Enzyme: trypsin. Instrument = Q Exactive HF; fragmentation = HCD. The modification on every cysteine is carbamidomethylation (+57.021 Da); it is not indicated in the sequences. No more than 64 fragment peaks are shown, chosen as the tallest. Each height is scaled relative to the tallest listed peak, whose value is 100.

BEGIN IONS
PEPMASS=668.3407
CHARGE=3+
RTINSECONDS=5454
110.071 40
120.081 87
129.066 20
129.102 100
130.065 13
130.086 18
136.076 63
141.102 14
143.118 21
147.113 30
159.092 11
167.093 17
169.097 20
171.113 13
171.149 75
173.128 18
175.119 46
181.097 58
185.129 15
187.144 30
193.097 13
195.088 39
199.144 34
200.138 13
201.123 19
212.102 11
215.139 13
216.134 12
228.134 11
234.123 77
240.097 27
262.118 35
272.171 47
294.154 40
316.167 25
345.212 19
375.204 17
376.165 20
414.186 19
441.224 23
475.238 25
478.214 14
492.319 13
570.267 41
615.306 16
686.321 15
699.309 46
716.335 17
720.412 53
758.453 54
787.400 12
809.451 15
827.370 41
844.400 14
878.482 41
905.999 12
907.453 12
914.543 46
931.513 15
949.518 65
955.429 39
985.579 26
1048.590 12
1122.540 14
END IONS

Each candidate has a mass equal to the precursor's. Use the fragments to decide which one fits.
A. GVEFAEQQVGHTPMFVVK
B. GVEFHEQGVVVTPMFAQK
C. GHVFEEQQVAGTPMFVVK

Chosen: C (GHVFEEQQVAGTPMFVVK). Ion matches (b and y): 4 for A, 5 for B and 16 for C.

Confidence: near certain, 99%
Fragment assignments: y_1-H2O at 129.102, F immonium at 120.081, y_9 at 949.518, y_6 at 720.412, b_6 at 699.309, y_8 at 878.482, b_5 at 570.267, b_7 at 827.370, b_3 at 294.154, H immonium at 110.071, b_2 at 195.088, b_8 at 955.429, y_1 at 147.113, internal PMFV at 475.238, b_4 at 441.224, b_7++ at 414.186, y_3++ at 173.128, y_1-NH3 at 130.086, a_2 at 167.093, y_9-H2O at 931.513, b_8++ at 478.214, y_4 at 492.319, y_10 at 1048.590, internal VAG at 228.134